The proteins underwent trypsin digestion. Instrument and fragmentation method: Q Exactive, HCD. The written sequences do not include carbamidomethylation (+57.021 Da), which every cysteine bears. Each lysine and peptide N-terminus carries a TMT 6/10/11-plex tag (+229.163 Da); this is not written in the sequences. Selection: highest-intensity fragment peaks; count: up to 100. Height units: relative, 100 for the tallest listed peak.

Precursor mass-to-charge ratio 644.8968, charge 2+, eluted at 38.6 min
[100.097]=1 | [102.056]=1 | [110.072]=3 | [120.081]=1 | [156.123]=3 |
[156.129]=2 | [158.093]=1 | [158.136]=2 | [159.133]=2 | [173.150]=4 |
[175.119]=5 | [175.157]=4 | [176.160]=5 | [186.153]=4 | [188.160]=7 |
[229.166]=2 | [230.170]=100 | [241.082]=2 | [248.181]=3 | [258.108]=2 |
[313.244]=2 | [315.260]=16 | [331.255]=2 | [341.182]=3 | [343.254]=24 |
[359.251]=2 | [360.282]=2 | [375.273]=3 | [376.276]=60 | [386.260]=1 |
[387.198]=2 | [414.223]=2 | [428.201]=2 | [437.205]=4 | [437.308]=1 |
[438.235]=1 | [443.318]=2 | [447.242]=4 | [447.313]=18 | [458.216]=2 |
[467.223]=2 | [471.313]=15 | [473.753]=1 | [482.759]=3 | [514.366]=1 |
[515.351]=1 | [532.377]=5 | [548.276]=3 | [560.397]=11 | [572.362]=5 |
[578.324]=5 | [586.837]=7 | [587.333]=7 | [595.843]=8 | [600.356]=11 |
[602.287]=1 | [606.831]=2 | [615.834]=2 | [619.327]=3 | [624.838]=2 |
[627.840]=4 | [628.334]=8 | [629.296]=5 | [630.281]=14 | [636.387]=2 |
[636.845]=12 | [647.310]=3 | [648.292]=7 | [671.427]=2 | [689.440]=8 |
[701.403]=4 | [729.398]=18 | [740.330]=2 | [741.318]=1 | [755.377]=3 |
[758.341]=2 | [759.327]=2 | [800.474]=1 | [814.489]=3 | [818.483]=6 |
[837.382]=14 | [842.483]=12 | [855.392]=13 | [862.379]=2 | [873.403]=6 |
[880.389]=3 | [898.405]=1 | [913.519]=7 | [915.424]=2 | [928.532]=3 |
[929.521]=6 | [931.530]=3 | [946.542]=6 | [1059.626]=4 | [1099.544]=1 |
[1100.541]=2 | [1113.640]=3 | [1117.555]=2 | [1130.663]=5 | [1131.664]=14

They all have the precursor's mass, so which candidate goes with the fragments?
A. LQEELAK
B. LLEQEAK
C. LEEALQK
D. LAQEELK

Choose A, LQEELAK.

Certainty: 85%
Alternatives: IQEELAK [5%]; LQEEIAK [5%]
Peaks accounted for for the first candidate: y1 at 376.28; y2 at 447.31; y3 at 560.40; y4 at 689.44; y5 at 818.48; y6 at 946.54; b1 at 343.25; b2 at 471.31; b3 at 600.36; b4 at 729.40; b5 at 842.48; b6 at 913.52; y1-NH3 at 359.25; y4-H2O at 671.43; y5-H2O at 800.47; y6-H2O at 928.53; y6-NH3 at 929.52; a1 at 315.26; a2 at 443.32; a3 at 572.36; a4 at 701.40; a5 at 814.49; prec-NH3++ at 636.39; Imm-E at 102.06; tag ion at 230.17